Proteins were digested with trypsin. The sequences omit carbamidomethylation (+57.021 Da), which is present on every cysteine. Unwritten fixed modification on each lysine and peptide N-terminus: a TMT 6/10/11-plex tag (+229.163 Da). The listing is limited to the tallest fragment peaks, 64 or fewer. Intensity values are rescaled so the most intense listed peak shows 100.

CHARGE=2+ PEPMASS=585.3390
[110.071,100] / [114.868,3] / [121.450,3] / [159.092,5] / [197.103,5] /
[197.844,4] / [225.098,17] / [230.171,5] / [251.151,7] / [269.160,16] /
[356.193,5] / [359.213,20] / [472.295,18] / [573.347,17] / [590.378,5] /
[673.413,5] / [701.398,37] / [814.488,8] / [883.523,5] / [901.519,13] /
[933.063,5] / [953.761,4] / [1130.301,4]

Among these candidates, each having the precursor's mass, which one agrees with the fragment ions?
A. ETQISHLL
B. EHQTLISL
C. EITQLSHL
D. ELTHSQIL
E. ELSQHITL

C, peptide EITQLSHL.

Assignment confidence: very strong
Assigned peaks: 110.071 is imm. H, 197.103 is SH-CO internal, 225.098 is SH internal, 230.171 is cleaved tag, 251.151 is y2-H2O, 269.160 is y2, 356.193 is y3, 359.213 is b1, 472.295 is b2, 573.347 is b3, 673.413 is a4, 701.398 is b4, 814.488 is b5, 901.519 is b6